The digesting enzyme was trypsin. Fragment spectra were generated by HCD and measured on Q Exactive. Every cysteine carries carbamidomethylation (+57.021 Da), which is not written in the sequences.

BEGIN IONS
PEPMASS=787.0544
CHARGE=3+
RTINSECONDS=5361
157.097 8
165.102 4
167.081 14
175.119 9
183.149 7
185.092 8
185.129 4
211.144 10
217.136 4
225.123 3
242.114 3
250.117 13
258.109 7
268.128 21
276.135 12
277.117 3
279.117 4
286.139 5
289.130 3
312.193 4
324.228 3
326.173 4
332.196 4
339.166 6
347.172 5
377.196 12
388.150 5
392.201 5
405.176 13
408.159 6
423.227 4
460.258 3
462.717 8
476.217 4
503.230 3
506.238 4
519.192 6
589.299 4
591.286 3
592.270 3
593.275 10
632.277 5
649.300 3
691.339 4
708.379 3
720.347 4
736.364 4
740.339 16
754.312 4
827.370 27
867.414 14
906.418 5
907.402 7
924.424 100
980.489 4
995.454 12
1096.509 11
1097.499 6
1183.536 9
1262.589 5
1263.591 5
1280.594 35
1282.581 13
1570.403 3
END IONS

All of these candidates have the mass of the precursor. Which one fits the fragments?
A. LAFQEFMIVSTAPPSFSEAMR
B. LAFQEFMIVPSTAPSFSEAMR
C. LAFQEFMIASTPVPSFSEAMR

Option B, LAFQEFMIVPSTAPSFSEAMR. The b and y ion matches total 16 for A, 20 for B and 15 for C.

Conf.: 0.99
Fragment annotation:
| m/z | ion |
|---|---|
| 157.097 | int(PS-CO) |
| 167.081 | int(PS-H2O) |
| 175.119 | y1 |
| 185.092 | int(PS) |
| 185.129 | b2 |
| 258.109 | int(QE) |
| 268.128 | int(PST-H2O) |
| 276.135 | int(FQ) |
| 277.117 | int(EF) |
| 279.117 | int(FM) |
| 286.139 | int(PST) |
| 289.130 | y2-NH3 |
| 332.196 | b3 |
| 347.172 | int(AFQ) |
| 377.196 | y3 |
| 392.201 | int(FMI) |
| 405.176 | int(FQE) |
| 408.159 | int(EFM) |
| 460.258 | b4 |
| 462.717 | y8++ |
| 476.217 | int(AFQE) |
| 506.238 | y4 |
| 589.299 | b5 |
| 592.270 | y11++ |
| 593.275 | y5 |
| 632.277 | y12-NH3++ |
| 736.364 | b6 |
| 740.339 | y6 |
| 827.370 | y7 |
| 867.414 | b7 |
| 906.418 | y8-H2O |
| 907.402 | y8-NH3 |
| 924.424 | y8 |
| 980.489 | b8 |
| 995.454 | y9 |
| 1096.509 | y10 |
| 1183.536 | y11 |
| 1262.589 | y12-H2O |
| 1263.591 | y12-H2O isotope |
| 1280.594 | y12 |